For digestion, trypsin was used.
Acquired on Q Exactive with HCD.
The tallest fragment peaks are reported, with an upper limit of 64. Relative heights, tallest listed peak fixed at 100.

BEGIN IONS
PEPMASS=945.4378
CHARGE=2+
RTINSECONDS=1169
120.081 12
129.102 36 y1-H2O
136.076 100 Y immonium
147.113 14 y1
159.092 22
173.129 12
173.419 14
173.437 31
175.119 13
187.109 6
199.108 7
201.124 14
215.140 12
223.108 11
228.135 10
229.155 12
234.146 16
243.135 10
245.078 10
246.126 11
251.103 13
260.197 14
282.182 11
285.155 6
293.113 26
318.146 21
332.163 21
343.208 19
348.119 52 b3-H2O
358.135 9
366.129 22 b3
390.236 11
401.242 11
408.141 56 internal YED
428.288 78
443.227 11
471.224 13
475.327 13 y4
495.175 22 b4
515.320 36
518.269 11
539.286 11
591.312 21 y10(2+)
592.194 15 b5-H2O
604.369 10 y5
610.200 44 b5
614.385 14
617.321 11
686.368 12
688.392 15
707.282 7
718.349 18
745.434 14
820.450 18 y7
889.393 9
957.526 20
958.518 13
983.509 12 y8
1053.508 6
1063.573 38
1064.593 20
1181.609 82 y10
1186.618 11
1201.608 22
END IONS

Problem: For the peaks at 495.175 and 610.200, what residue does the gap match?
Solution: Gap of 115.025 observed, consistent with residue mass 115.027 for aspartate (D).

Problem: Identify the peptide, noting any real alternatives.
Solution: DSYEDVPTYSEESLKK, probability 0.98

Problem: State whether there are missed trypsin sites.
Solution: The enzyme failed to cut after K15, giving a count of 1.

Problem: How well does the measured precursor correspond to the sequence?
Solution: The m/z should be 945.4362 in theory, so the error is +1.7 ppm.

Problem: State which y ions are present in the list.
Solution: y1, y4, y5, y7, y8 and y10.

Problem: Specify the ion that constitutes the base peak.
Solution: m/z 136.076 is identified as Y immonium, representing the immonium ion of tyrosine.